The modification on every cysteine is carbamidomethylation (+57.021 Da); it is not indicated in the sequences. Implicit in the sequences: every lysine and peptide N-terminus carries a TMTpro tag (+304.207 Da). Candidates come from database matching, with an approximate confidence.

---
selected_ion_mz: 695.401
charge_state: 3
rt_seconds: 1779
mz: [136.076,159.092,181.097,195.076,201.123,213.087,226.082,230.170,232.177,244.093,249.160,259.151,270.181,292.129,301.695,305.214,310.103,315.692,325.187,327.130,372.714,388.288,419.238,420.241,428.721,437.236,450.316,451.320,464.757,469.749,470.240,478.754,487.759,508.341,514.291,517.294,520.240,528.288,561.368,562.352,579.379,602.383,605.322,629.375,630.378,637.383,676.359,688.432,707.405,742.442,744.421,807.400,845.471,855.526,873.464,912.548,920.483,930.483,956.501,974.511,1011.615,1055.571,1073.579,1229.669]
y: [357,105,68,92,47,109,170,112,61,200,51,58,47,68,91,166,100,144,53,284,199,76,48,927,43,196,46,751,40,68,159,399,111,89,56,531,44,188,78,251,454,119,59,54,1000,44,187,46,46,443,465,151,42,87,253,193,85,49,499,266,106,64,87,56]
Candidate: DPLNETVVGLYQK
Estimated confidence: 99%
PTMs: only the fixed ones | Formula: C82[13C]14H156N18[15N]4O28 | Theoretical neutral mass: 2083.1811 Da | Intensity explained: 67% | Bond coverage: 12 of 12 | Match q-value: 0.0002 | Precursor neutral mass: 2083.181 Da
Identified fragments:
- 451.320: y1
- 579.379: y2
- 742.442: y3
- 855.526: y4
- 912.548: y5
- 1011.615: y6
- 420.241: b1
- 517.294: b2
- 630.378: b3
- 744.421: b4
- 873.464: b5
- 974.511: b6
- 1073.579: b7
- 1229.669: b9
- 561.368: y2-H2O
- 562.352: y2-NH3
- 956.501: b6-H2O
- 1055.571: b7-H2O
- 602.383: a3
- 845.471: a5
- 201.123: int TV
- 226.082: int NE-H2O
- 244.093: int NE
- 270.181: int VGL
- 292.129: int YQ
- 325.187: int PLN
- 136.076: Y immonium
- 305.214: tag ion

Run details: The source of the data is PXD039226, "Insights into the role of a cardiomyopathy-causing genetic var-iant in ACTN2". Sample origin: Mus musculus. The sample was digested using trypsin. Data acquired on Q Exactive HF.